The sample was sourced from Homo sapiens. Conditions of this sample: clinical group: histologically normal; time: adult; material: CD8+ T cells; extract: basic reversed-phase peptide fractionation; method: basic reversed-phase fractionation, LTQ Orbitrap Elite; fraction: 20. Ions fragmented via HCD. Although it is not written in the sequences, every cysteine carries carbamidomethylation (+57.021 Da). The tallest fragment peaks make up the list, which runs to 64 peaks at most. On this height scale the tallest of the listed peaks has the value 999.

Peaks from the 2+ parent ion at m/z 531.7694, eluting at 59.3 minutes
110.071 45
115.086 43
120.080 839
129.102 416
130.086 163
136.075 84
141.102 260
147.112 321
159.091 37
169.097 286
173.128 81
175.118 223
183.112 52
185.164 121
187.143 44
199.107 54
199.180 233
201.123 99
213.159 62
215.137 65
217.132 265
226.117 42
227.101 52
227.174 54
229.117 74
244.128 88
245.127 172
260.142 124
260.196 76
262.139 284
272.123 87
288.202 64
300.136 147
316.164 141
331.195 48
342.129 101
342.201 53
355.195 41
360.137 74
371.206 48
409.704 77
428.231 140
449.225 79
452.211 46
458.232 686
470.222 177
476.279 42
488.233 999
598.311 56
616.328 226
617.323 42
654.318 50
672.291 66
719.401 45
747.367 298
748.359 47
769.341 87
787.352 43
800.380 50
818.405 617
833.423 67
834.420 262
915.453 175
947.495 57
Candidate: FPAMKPEDK - almost certain
Modified residues: none; Precursor error: +2.5 ppm; Species: Homo sapiens; Observed mass: 1061.524 Da; Order not shown by the fragments: P6-E7
Peak assignments: 120.080 (immonium F); 129.102 (y1-H2O); 130.086 (y1-NH3); 141.102 (internal PA-CO); 147.112 (y1); 169.097 (internal PA); 199.107 (internal PE-CO); 217.132 (a2); 227.101 (internal PE); 244.128 (y2-H2O); 245.127 (b2); 260.142 (internal MK); 262.139 (y2); 300.136 (internal PAM); 316.164 (b3); 342.129 (internal PED); 355.195 (internal KPE); 409.704 (y7++); 428.231 (internal PAMK); 449.225 (y8-H2O++); 458.232 (y8++); 470.222 (y4-H2O); 488.233 (y4); 598.311 (y5-H2O); 616.328 (y5); 747.367 (y6); 818.405 (y7); 915.453 (y8)